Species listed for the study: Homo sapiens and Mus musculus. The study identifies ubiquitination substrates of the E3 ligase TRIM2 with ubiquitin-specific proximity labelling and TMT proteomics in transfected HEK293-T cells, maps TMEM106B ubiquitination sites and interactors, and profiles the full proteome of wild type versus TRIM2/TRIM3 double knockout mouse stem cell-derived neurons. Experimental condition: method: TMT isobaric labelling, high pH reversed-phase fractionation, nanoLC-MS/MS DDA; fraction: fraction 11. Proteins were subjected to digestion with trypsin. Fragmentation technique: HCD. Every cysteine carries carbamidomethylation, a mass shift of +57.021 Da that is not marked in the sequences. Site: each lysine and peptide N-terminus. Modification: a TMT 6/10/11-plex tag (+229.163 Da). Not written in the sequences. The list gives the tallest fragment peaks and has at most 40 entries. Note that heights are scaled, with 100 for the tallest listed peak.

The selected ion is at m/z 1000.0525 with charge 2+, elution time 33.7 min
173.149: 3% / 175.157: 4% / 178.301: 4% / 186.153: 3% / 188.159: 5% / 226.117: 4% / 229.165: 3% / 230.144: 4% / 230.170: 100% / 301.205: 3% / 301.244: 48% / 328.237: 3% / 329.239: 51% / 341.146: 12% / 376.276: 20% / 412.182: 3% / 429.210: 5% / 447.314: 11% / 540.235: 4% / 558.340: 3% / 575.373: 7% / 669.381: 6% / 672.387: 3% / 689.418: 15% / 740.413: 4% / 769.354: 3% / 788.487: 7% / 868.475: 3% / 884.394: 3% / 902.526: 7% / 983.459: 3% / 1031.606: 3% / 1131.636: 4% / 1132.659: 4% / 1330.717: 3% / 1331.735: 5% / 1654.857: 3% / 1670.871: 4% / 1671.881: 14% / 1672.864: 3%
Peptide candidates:
- VPGADAQTQNVNQAK, 99%
Formula: C79[13C]8H145N23[15N]2O28
Mass error: +0.2 ppm
Share of listed intensity explained: 80%
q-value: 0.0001
Protein match: Melanoma-associated antigen D1 (Maged1, Q9QYH6)
Residues whose order the peaks leave open: P2-D5, T8-Q9
Annotation: 376.276 -> y1, 447.314 -> y2, 575.373 -> y3, 689.418 -> y4, 788.487 -> y5, 902.526 -> y6, 1131.636 -> y8, 1670.871 -> y14, 329.239 -> b1, 669.381 -> b5, 740.413 -> b6, 868.475 -> b7, 558.340 -> y3-NH3, 672.387 -> y4-NH3, 301.244 -> a1, 226.117 -> internal PGA, 341.146 -> internal PGAD, 412.182 -> internal PGADA, 429.210 -> internal AQTQ, 230.170 -> cleaved tag